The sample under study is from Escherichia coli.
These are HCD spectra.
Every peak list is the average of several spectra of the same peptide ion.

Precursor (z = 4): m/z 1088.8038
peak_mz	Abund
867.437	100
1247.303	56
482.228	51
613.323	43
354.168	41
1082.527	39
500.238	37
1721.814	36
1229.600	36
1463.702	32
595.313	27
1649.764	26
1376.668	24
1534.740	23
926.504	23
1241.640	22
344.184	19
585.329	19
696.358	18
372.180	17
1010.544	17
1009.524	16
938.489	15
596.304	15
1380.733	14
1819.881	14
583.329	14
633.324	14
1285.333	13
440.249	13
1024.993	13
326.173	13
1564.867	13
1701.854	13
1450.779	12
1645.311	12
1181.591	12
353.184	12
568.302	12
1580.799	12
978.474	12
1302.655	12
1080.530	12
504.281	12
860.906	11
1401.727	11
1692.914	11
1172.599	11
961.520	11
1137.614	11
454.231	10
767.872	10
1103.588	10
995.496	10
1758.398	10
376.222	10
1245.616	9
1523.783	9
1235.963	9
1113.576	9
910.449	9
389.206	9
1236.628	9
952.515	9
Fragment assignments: 376.222: y3 +TQK, 504.281: y4 +Q, 633.324: y5 +E, 867.437: y7 +PH, 995.496: y8 +Q, 1082.527: y9 +S, 1229.600: y10 +F, 1376.668: y11 +F, 1463.702: y12 +S, 1534.740: y13 +A, 767.872: y13++, 1649.764: y14 +D, 860.906: y15++ +A, 1819.881: y16 +V, 1024.993: y18++ +TQ, 1245.616: y22++, 1401.727: y25++ +AKL, 1247.303: y33+++, 372.180: b3 +ELE, 500.238: b4 +Q, 613.323: b5 +L, 978.474: y8-NH3, 354.168: b3-H2O, 482.228: b4-H2O, 595.313: b5-H2O, 344.184: a3, 585.329: a5, 696.358: internal PQLLED
Rank 1: ELEQLPQLLEDLEAKLEALQTQVADASFFSQPHEQTQK (prob. 99%)
Modifications: none | Explained intensity: 61% | Bonds covered: 19 of 37 | Taxon: Escherichia coli